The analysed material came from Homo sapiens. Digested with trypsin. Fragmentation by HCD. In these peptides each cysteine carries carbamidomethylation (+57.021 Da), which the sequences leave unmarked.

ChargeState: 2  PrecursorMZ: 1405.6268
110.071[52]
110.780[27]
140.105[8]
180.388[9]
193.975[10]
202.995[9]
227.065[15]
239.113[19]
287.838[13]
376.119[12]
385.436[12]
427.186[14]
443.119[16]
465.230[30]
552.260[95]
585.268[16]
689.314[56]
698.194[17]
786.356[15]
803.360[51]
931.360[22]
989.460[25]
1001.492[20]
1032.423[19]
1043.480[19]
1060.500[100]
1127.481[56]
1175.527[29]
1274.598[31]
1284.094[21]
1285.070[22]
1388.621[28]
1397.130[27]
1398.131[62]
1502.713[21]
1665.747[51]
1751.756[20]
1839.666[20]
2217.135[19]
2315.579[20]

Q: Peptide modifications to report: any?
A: No reportable modification.

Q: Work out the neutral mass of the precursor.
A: It is 2809.239 Da, since (m/z − 1.00728) × 2 gives that value.

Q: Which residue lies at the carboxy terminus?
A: K, that is, lysine.

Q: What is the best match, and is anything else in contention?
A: EDMSSLMHTIYEVVDASVNHSSGSSK
Certainty: confident, 99%
Close rivals: -

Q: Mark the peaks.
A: 110.071 is Imm-H, 227.065 is b2-H2O, 239.113 is int HT, 376.119 is b3, 465.230 is y5, 552.260 is y6, 689.314 is y7, 803.360 is y8, 931.360 is b8, 989.460 is y10, 1032.423 is b9, 1043.480 is y11-NH3, 1060.500 is y11, 1127.481 is b10-H2O, 1175.527 is y12, 1274.598 is y13, 1397.130 is p-NH3++, 1502.713 is y15, 1665.747 is y16

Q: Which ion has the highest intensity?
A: Assignment for m/z 1060.500: y11, i.e. the last 11 residues (ASVNHSSGSSK), charge 1+.

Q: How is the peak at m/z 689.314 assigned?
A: m/z 689.314 is identified as y7, representing the last 7 residues (HSSGSSK), charge 1+.